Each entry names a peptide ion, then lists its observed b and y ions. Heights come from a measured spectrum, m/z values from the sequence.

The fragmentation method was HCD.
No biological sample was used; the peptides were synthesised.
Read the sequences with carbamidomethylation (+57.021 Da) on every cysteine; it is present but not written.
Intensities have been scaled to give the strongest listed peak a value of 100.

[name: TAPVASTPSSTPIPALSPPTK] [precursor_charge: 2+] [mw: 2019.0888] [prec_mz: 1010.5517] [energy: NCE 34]
No. | m/z | Relative | Annotation
:-: | :-: | :-: | :-:
1 | 147.113 | 9 | y1
2 | 173.092 | 6 | b2
3 | 270.145 | 15 | b3
4 | 345.213 | 11 | y3
5 | 369.213 | 21 | b4
6 | 440.250 | 9 | b5
7 | 442.266 | 100 | y4
8 | 529.298 | 23 | y5
9 | 628.330 | 4 | b7
10 | 642.382 | 6 | y6
11 | 810.472 | 68 | y8
12 | 1020.609 | 32 | y10
13 | 1121.656 | 6 | y11
14 | 1295.721 | 6 | y13
15 | 1392.773 | 63 | y14
16 | 1493.821 | 7 | y15
17 | 1580.853 | 10 | y16

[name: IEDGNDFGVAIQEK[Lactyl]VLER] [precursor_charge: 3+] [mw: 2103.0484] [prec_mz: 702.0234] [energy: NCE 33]
No. | m/z | Relative | Annotation
:-: | :-: | :-: | :-:
1 | 175.119 | 100 | y1
2 | 243.134 | 42 | b2
3 | 304.162 | 22 | y2
4 | 417.246 | 38 | y3
5 | 516.314 | 32 | y4
6 | 716.430 | 30 | y5
7 | 845.473 | 55 | y6
8 | 848.342 | 16 | b8
9 | 947.411 | 12 | b9
10 | 973.531 | 70 | y7
11 | 1018.448 | 14 | b10
12 | 1086.615 | 31 | y8
13 | 1157.652 | 40 | y9
14 | 1313.742 | 9 | y11

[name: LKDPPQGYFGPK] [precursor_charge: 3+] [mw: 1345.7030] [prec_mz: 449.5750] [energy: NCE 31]
No. | m/z | Relative | Annotation
:-: | :-: | :-: | :-:
1 | 147.113 | 35 | y1
2 | 227.637 | 1 | b4^2
3 | 242.186 | 3 | b2
4 | 244.166 | 100 | y2
5 | 276.163 | 1 | b5^2
6 | 301.187 | 3 | y3
7 | 340.192 | 2 | b6^2
8 | 447.229 | 2 | y8^2
9 | 448.255 | 4 | y4
10 | 454.266 | 2 | b4
11 | 495.756 | 2 | y9^2
12 | 551.319 | 1 | b5
13 | 553.269 | 1 | y10^2
14 | 617.317 | 3 | y11^2
15 | 668.340 | 6 | y6
16 | 736.399 | 8 | b7
17 | 796.399 | 1 | y7
18 | 893.452 | 2 | y8
19 | 990.504 | 1 | y9

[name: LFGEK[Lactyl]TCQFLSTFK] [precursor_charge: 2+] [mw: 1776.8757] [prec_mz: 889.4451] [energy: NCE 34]
No. | m/z | Relative | Annotation
:-: | :-: | :-: | :-:
1 | 147.113 | 39 | y1
2 | 261.160 | 59 | b2
3 | 294.181 | 34 | y2
4 | 318.181 | 35 | b3
5 | 395.229 | 35 | y3
6 | 447.224 | 13 | b4
7 | 482.261 | 100 | y4
8 | 595.345 | 48 | y5
9 | 647.340 | 8 | b5
10 | 742.413 | 48 | y6
11 | 870.472 | 26 | y7
12 | 1517.730 | 5 | y12

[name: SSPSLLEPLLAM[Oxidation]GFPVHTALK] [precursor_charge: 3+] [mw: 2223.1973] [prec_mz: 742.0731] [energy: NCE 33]
No. | m/z | Relative | Annotation
:-: | :-: | :-: | :-:
1 | 147.113 | 11 | y1
2 | 175.071 | 9 | b2
3 | 260.197 | 6 | y2
4 | 272.124 | 3 | b3
5 | 285.174 | 1 | y5^2
6 | 331.234 | 7 | y3
7 | 359.156 | 4 | b4
8 | 383.235 | 13 | y7^2
9 | 432.282 | 13 | y4
10 | 456.769 | 1 | y8^2
11 | 472.240 | 4 | b5
12 | 485.279 | 2 | y9^2
13 | 558.797 | 7 | y10^2
14 | 569.341 | 22 | y5
15 | 585.324 | 3 | b6
16 | 594.316 | 10 | y11^2
17 | 650.858 | 12 | y12^2
18 | 668.409 | 5 | y6
19 | 707.400 | 3 | y13^2
20 | 714.367 | 3 | b7
21 | 755.926 | 69 | y14^2
22 | 765.462 | 100 | y7
23 | 820.447 | 7 | y15^2
24 | 876.990 | 4 | y16^2
25 | 912.530 | 13 | y8
26 | 924.504 | 2 | b9
27 | 933.531 | 2 | y17^2
28 | 969.552 | 49 | y9
29 | 977.048 | 5 | y18^2
30 | 1025.574 | 2 | y19^2
31 | 1116.587 | 31 | y10
32 | 1187.624 | 42 | y11
33 | 1300.708 | 16 | y12
34 | 1413.792 | 3 | y13
35 | 1510.845 | 17 | y14

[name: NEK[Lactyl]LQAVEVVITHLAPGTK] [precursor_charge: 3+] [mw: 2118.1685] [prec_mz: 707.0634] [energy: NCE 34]
No. | m/z | Relative | Annotation
:-: | :-: | :-: | :-:
1 | 147.113 | 10 | y1
2 | 244.093 | 19 | b2
3 | 248.160 | 7 | y2
4 | 305.182 | 7 | y3
5 | 362.211 | 7 | y7^2
6 | 402.235 | 100 | y4
7 | 412.735 | 7 | y8^2
8 | 444.209 | 100 | b3
9 | 469.277 | 7 | y9^2
10 | 473.272 | 37 | y5
11 | 518.811 | 7 | y10^2
12 | 557.293 | 8 | b4
13 | 568.345 | 7 | y11^2
14 | 586.356 | 20 | y6
15 | 632.867 | 7 | y12^2
16 | 682.401 | 11 | y13^2
17 | 685.352 | 7 | b5
18 | 717.919 | 11 | y14^2
19 | 723.415 | 24 | y7
20 | 756.389 | 10 | b6
21 | 781.949 | 10 | y15^2
22 | 824.462 | 51 | y8
23 | 838.491 | 8 | y16^2
24 | 855.457 | 3 | b7
25 | 937.547 | 47 | y9
26 | 938.549 | 25 | y17^2
27 | 984.500 | 6 | b8
28 | 1036.615 | 47 | y10
29 | 1083.568 | 3 | b9
30 | 1135.683 | 25 | y11
31 | 1264.726 | 38 | y12
32 | 1363.794 | 16 | y13
33 | 1434.832 | 15 | y14
34 | 1562.890 | 3 | y15

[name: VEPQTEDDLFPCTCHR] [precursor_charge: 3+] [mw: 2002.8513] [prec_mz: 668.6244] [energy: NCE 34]
No. | m/z | Relative | Annotation
:-: | :-: | :-: | :-:
1 | 175.119 | 15 | y1
2 | 229.118 | 14 | b2
3 | 312.178 | 5 | y2
4 | 367.147 | 2 | y5^2
5 | 415.673 | 41 | y6^2
6 | 472.209 | 3 | y3
7 | 489.208 | 5 | y7^2
8 | 573.256 | 10 | y4
9 | 660.777 | 1 | y10^2
10 | 733.287 | 15 | y5
11 | 775.822 | 2 | y12^2
12 | 799.347 | 10 | b7
13 | 830.340 | 100 | y6
14 | 888.377 | 5 | y14^2
15 | 977.408 | 15 | y7
16 | 1027.458 | 3 | b9
17 | 1090.492 | 5 | y8
18 | 1205.519 | 3 | y9
19 | 1320.546 | 3 | y10
20 | 1449.589 | 3 | y11
21 | 1550.636 | 6 | y12

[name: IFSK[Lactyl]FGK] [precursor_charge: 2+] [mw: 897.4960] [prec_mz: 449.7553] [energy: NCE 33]
No. | m/z | Relative | Annotation
:-: | :-: | :-: | :-:
1 | 147.113 | 62 | y1
2 | 204.134 | 25 | y2
3 | 261.160 | 17 | b2
4 | 348.192 | 4 | b3
5 | 351.203 | 90 | y3
6 | 393.213 | 10 | y6^2
7 | 551.319 | 18 | y4
8 | 638.351 | 100 | y5
9 | 785.419 | 54 | y6

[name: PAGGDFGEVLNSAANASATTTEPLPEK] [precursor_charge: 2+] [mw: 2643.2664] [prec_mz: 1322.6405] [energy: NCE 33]
No. | m/z | Relative | Annotation
:-: | :-: | :-: | :-:
1 | 147.113 | 7 | y1
2 | 169.097 | 6 | b2
3 | 226.119 | 4 | b3
4 | 276.155 | 7 | y2
5 | 283.140 | 8 | b4
6 | 373.208 | 100 | y3
7 | 398.167 | 43 | b5
8 | 486.292 | 5 | y4
9 | 545.235 | 7 | b6
10 | 583.345 | 53 | y5
11 | 602.257 | 5 | b7
12 | 712.388 | 6 | y6
13 | 731.299 | 37 | b8
14 | 813.435 | 8 | y7
15 | 830.368 | 26 | b9
16 | 914.483 | 11 | y8
17 | 943.452 | 12 | b10
18 | 1015.531 | 11 | y9
19 | 1057.495 | 7 | b11
20 | 1086.568 | 7 | y10
21 | 1144.527 | 3 | b12
22 | 1173.600 | 15 | y11
23 | 1215.564 | 4 | b13
24 | 1244.637 | 10 | y12
25 | 1286.601 | 4 | b14
26 | 1358.680 | 8 | y13
27 | 1400.644 | 3 | b15
28 | 1429.717 | 17 | y14
29 | 1471.681 | 2 | b16
30 | 1500.754 | 6 | y15
31 | 1587.786 | 7 | y16
32 | 1701.829 | 10 | y17
33 | 1814.913 | 8 | y18
34 | 1913.981 | 2 | y19

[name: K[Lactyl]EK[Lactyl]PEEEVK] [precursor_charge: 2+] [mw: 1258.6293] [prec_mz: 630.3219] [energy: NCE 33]
No. | m/z | Relative | Annotation
:-: | :-: | :-: | :-:
1 | 147.113 | 90 | y1
2 | 246.181 | 28 | y2
3 | 330.166 | 50 | b2
4 | 375.224 | 11 | y3
5 | 504.266 | 9 | y4
6 | 530.282 | 53 | b3
7 | 633.309 | 7 | y5
8 | 730.362 | 100 | y6
9 | 756.377 | 6 | b5
10 | 930.478 | 50 | y7
11 | 1014.463 | 7 | b7
12 | 1059.520 | 23 | y8

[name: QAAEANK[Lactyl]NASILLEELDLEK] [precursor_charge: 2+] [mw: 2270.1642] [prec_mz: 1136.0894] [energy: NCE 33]
No. | m/z | Relative | Annotation
:-: | :-: | :-: | :-:
1 | 147.113 | 29 | y1
2 | 200.103 | 60 | b2
3 | 271.140 | 39 | b3
4 | 276.155 | 26 | y2
5 | 389.239 | 40 | y3
6 | 400.183 | 24 | b4
7 | 504.266 | 48 | y4
8 | 617.350 | 51 | y5
9 | 642.333 | 9 | b12^2
10 | 746.393 | 50 | y6
11 | 785.379 | 14 | b7
12 | 875.436 | 62 | y7
13 | 988.520 | 49 | y8
14 | 1101.604 | 100 | y9
15 | 1214.688 | 34 | y10
16 | 1301.720 | 64 | y11
17 | 1372.757 | 34 | y12
18 | 1486.800 | 62 | y13
19 | 1686.916 | 21 | y14
20 | 1800.959 | 14 | y15